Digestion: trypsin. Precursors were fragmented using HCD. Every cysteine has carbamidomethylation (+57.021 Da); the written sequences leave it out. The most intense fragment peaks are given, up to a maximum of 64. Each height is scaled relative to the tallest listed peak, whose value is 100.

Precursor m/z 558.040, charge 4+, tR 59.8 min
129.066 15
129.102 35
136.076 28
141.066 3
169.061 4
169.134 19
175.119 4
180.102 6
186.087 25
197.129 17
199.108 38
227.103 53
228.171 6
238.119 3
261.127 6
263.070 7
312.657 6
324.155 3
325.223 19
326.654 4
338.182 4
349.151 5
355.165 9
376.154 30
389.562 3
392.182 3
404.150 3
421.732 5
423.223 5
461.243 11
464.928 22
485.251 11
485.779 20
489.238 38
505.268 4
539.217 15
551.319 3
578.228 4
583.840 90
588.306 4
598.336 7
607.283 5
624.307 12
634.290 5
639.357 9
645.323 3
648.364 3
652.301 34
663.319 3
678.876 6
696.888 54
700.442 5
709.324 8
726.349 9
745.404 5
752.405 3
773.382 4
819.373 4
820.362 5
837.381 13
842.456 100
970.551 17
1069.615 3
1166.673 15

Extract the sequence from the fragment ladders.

From precursor m/z 558.040 and charge 4+, the neutral mass comes to 2228.131 Da.

The y ions, taken from the C-terminus, build up from water plus a proton (19.018):
y1 175.119: +156.101 = R
y2 338.182: +163.063 = Y
y3 485.251: +147.069 = F
y4 598.336: +113.085 = L/I
y5 745.404: +147.068 = F
y6 842.456: +97.052 = P
y7 970.551: +128.095 = K
y8 1069.615: +99.064 = V
y9 1166.673: +97.058 = P
From the final y ion to the whole peptide (MH+): 1062.47 = a stretch that the mass alone does not identify

In the b series, reading runs from the N-terminus and begins at a proton (1.007):
b2 261.127: +260.120 = a gap that could be L/I + M(+15.99), or P + Y
b3 376.154: +115.027 = D
b4 489.238: +113.084 = L/I
b5 652.301: +163.063 = Y
b6 709.324: +57.023 = G
b7 837.381: +128.057 = Q

b 837.381 plus y 1166.673 differs from the neutral mass plus two protons by 226.09 = a gap that could be E + P

These steps get as far as {260.120}DLYGQ{226.09}PVKPFLFYR, leaving the gaps open. Leu and Ile weigh the same, so both are written L.

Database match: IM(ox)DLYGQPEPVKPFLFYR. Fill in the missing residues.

260.120 Da is IM(ox), whose residues add up to 260.119.
226.09 Da is PE, whose residues add up to 226.095.
Whole peptide: calculated 2228.134 Da, measured 2228.131.

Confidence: very high
Explained peaks: 136.076: immonium Y; 175.119: y1; 186.087: internal-GQ; 197.129: b2-CH4SO; 199.108: internal-PE-CO; 227.103: internal-PE; 228.171: internal-VK; 261.127: b2; 263.070: internal-M(ox)D; 324.155: internal-PEP; 325.223: internal-PVK; 338.182: y2; 349.151: internal-YGQ; 376.154: b3; 389.562: y9³⁺; 392.182: internal-DLY; 421.732: y6²⁺; 423.223: internal-PEPV; 461.243: a4; 464.928: y11³⁺; 485.251: y3; 485.779: y7²⁺; 489.238: b4; 539.217: internal-M(ox)DLY; 551.319: internal-PEPVK; 583.840: y9²⁺; 588.306: b5-CH4SO; 598.336: y4; 624.307: a5; 634.290: b5-H2O; 639.357: y10-H2O²⁺; 645.323: b6-CH4SO; 648.364: y10²⁺; 652.301: b5; 696.888: y11²⁺; 709.324: b6; 745.404: y5; 752.405: y12-NH3²⁺; 773.382: b7-CH4SO; 819.373: b7-H2O; 820.362: b7-NH3; 837.381: b7; 842.456: y6; 970.551: y7; 1069.615: y8; 1166.673: y9